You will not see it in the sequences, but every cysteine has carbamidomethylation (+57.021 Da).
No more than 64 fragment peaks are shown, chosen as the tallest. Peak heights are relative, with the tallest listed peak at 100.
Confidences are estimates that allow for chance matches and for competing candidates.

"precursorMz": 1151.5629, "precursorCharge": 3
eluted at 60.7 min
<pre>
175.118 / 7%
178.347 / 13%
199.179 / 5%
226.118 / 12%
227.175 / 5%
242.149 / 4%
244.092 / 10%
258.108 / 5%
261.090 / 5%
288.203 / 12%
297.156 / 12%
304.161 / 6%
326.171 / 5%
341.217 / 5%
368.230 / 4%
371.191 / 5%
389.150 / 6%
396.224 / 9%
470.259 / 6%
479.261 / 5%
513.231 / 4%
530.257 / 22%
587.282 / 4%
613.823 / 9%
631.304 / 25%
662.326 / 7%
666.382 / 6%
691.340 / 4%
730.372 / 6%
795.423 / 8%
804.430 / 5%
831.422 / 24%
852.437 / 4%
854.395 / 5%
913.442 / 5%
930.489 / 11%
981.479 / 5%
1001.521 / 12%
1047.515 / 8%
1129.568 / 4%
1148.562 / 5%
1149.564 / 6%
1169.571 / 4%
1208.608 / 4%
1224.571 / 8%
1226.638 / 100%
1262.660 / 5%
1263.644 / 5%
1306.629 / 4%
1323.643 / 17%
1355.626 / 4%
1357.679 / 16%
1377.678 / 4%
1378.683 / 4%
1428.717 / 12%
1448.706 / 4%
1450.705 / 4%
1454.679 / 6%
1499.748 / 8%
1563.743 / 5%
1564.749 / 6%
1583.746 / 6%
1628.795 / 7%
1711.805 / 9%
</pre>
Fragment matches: y1 = 175.118, a2 = 199.179, internal-PQ = 226.118, b2 = 227.175, internal-QL = 242.149, internal-NE = 244.092, internal-EQ = 258.108, internal-ME = 261.090, internal-PQA = 297.156, y2 = 304.161, internal-EPV = 326.171, b3 = 341.217, internal-EQL = 371.191, internal-MEQ = 389.150, internal-PQAV = 396.224, b4 = 470.259, y4-NH3 = 513.231, y4 = 530.257, y11++ = 613.823, y5 = 631.304, b6 = 666.382, y6 = 730.372, b7 = 795.423, y7 = 831.422, b8 = 852.437, y8 = 930.489, b9 = 981.479, y9 = 1001.521, b11 = 1224.571, y11 = 1226.638, b12-NH3 = 1306.629, b12 = 1323.643, y12 = 1357.679, y13 = 1428.717, b13 = 1454.679, y14 = 1499.748, y15 = 1628.795
Ranked matches: {"LINEPVEGEENVMEQLEAAMPQAVTVTPEER": "99%"}
Monoisotopic mass: 3451.6487 Da
Explained intensity: 74%
Backbone bonds with an ion: 23 of 30
Observed mass: 3451.667 Da
Order taken from the database: P5-V6, E10-N11, E14-L16, P21-Q22, P28-E29

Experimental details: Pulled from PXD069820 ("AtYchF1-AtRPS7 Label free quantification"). Taxon: Arabidopsis thaliana. The sample: material: whole seedlings; time: 11 days old. The protease used was trypsin. Instrument and fragmentation method: Orbitrap Fusion Lumos, HCD.